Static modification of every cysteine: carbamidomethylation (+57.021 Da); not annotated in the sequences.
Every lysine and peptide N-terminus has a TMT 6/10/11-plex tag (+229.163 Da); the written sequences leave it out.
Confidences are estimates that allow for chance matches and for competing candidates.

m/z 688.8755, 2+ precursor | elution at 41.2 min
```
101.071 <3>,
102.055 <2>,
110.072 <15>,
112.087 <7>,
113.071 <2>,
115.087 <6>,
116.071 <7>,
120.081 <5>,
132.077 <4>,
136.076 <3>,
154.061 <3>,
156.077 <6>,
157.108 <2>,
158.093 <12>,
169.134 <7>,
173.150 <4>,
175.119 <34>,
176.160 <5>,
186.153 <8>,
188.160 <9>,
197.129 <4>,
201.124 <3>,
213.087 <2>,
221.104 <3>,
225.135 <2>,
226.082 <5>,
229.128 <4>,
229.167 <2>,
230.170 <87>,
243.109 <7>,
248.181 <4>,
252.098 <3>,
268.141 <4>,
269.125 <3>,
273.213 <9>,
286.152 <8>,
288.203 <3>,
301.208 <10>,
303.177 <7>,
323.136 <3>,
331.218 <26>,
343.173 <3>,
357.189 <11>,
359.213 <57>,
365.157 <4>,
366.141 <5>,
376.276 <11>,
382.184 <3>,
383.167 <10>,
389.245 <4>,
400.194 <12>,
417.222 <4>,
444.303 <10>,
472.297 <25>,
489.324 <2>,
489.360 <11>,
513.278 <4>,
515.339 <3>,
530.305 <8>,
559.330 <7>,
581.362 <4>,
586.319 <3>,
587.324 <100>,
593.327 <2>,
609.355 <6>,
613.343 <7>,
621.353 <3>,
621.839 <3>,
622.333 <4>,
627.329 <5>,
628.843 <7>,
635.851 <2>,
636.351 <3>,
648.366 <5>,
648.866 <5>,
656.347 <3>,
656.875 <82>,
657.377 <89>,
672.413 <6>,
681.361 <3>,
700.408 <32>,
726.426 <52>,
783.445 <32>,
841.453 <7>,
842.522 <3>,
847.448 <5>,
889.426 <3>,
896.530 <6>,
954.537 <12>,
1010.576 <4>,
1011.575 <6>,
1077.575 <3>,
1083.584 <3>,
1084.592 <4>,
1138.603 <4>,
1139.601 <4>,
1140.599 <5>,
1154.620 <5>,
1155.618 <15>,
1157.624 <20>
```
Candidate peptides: {"ELDLM[Oxidation]INQR": "99%"}
Modified residues: oxidation on M5 | Formula: C55[13C]4H102N15[15N]O19S | Monoisotopic mass: 1375.7332 Da | Error: +2.3 ppm | Cleavages seen: 8 of 8 | Organism: Mus musculus | Order not shown by the fragments: none
Peak assignments: 175.119: y1, 303.177: y2, 417.222: y3, 530.305: y4, 359.213: b1, 472.297: b2, 587.324: b3, 700.408: b4, 847.448: b5, 157.108: y1-18, 158.093: y1-17, 286.152: y2-17, 400.194: y3-17, 513.278: y4-17, 613.343: y5-64, 726.426: y6-64, 841.453: y7-64, 954.537: y8-64, 783.445: b5-64, 896.530: b6-64, 1010.576: b7-64, 331.218: a1, 444.303: a2, 559.330: a3, 672.413: a4, 656.875: prec-64^2, 101.071: imm Q, 102.055: imm E, 112.087: imm R-17, 230.170: whole tag, 657.377: prec-64^2 13C

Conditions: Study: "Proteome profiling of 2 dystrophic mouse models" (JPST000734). The sample was obtained from Mus musculus. Sample conditions: strain: C57BL/6 background; material: tibialis anterior muscle; health: mixed: healthy and Duchenne muscular dystrophy models; time: 80 weeks of age; multiplexed genotypes: wild type, mdx, mdx52 (3 mice each); fraction: IEF fraction 35. Peptides were produced with trypsin as the protease. Spectra were recorded on Q Exactive using HCD fragmentation.